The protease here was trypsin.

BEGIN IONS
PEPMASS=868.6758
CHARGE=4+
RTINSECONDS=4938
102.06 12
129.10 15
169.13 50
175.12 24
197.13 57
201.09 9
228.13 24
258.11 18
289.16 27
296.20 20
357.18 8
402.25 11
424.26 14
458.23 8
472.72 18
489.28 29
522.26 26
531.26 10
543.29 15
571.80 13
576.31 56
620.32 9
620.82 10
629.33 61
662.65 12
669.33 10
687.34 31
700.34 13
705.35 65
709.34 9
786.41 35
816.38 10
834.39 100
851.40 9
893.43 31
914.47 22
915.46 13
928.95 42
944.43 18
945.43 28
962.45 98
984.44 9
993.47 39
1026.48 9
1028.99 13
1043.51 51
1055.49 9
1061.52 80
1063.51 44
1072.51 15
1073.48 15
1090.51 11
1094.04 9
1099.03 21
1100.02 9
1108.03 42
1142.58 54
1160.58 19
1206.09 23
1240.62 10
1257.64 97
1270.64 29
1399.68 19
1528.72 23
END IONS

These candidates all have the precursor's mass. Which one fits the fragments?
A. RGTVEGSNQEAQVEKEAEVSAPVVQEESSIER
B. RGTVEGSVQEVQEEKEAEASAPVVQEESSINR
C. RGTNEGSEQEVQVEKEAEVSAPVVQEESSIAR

The peptide is RGTVEGSVQEVQEEKEAEASAPVVQEESSINR (B).

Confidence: 99%
Assigned peaks:
834.39,y7
962.45,y8
1257.64,y11
1061.52,y9
705.35,y6
629.33,y11++
197.13,int PV
576.31,y5
1142.58,b11
1043.51,b10
169.13,int PV-CO
1063.51,b20-H2O++
1108.03,b21++
928.95,b17++
993.47,b18++
786.41,b8
893.43,b16++
687.34,b7
489.28,y4
1270.64,b12
945.43,y8-NH3
289.16,y2
522.26,b10++
175.12,y1
228.13,int VQ
1206.09,b23++
1528.72,b14
914.47,b9
1099.03,b21-H2O++
296.20,int PVV
1399.68,b13
1160.58,y10
472.72,y8-H2O++
258.11,int QE
1072.51,b20++
543.29,b5
424.26,int PVVQ
1028.99,b19++
571.80,b11++
700.34,b13++
102.06,E immonium
662.65,b18+++
402.25,y3
669.33,b7-H2O
1240.62,y11-NH3
816.38,y7-H2O
531.26,y9++
620.82,y11-H2O++ iso1
1026.48,b10-NH3
620.32,y11-H2O++
201.09,int EA
357.18,int VQE
458.23,int EKEA